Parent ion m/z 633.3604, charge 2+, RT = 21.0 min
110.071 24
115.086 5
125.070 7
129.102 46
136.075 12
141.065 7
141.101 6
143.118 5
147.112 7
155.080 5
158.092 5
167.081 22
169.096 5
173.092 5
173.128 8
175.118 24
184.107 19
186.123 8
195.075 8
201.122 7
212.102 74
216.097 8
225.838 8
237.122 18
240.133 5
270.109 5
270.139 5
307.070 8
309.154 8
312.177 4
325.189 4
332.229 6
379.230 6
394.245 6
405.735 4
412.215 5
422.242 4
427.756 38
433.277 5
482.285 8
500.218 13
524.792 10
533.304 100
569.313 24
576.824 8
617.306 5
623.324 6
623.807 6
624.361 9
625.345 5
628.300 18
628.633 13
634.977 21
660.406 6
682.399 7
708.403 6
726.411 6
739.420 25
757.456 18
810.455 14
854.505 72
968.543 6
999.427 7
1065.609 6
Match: LSPNPPNLTK(cam)K (confidence 0.90)
Theoretical neutral mass: 1264.7139 Da | Intensity explained: 43% | Organism: Homo sapiens | Neutral mass: 1264.706 Da | Order taken from the database: N7-L8
Marked peaks: {"147.112": "y1", "332.229": "y2", "433.277": "y3", "660.406": "y5", "757.456": "y6", "379.230": "y6(2+)", "854.505": "y7", "427.756": "y7(2+)", "968.543": "y8", "1065.609": "y9", "533.304": "y9(2+)", "576.824": "y10(2+)", "201.122": "b2", "412.215": "b4", "129.102": "y1-H2O", "524.792": "y9-NH3(2+)", "173.128": "a2", "624.361": "precursor-H2O(2+)", "309.154": "int(PNP)", "708.403": "int(PPNLTK(cam))"}

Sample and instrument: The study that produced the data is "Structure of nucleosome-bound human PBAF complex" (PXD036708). Derived from Homo sapiens. The proteins underwent trypsin digestion. The spectra come from Q Exactive, and fragmentation was by HCD.